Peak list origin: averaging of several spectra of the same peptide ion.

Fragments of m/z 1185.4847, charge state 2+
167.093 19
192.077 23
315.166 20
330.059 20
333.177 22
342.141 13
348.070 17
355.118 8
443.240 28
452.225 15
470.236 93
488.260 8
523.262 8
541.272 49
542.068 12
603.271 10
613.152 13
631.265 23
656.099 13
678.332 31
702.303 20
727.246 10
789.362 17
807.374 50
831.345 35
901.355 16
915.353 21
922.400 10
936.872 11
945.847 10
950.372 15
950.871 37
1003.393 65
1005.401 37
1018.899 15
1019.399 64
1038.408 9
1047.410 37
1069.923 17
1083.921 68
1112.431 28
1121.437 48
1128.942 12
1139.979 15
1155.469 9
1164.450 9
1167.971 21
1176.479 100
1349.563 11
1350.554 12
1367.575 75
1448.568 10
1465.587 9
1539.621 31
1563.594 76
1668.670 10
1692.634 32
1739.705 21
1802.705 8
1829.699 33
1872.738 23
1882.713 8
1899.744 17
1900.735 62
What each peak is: 333.177 y3 +EGK; 470.236 y4 +H; 541.272 y5 +A; 678.332 y6 +H; 807.374 y7 +E; 922.400 y8 +D; 1367.575 y11 +C[Carbamidomethyl]RE; 1539.621 y13 +GD; 1668.670 y14 +E; 1739.705 y15 +A; 1899.744 y16 +C[Carbamidomethyl]; 950.372 y16(2+); 1018.899 y17(2+) +H; 1047.410 y18(2+) +G; 1128.942 y19(2+) +Y; 631.265 b5; 702.303 b6 +A; 831.345 b7 +E; 1003.393 b9 +GD; 1448.568 b12 +C[Carbamidomethyl]RE; 1563.594 b13 +D; 1692.634 b14 +E; 1829.699 b15 +H; 915.353 b15(2+); 1900.735 b16 +A; 950.871 b16(2+); 1019.399 b17(2+) +H; 1083.921 b18(2+) +E; 1112.431 b19(2+) +G; 315.166 y3-H2O; 452.225 y4-H2O; 523.262 y5-H2O; 789.362 y7-H2O; 1349.563 y11-H2O; 1350.554 y11-NH3; 1465.587 y12-NH3; 1038.408 y18-H2O(2+); 1882.713 b16-H2O; 603.271 a5; 1872.738 a16; 1176.479 precursor-H2O(2+); 355.118 internal GHC[Carbamidomethyl]
Leading candidate: LYGHC[Carbamidomethyl]AEGDC[Carbamidomethyl]REDEHAHEGK, 99%
Modified residues: carbamidomethylation on C5 and carbamidomethylation on C10
Molecular formula: C95H140N32O36S2
Calculated mass: 2368.9549 Da
Protein's organism: Escherichia coli

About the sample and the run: Sample from Escherichia coli. The fragmentation method was HCD.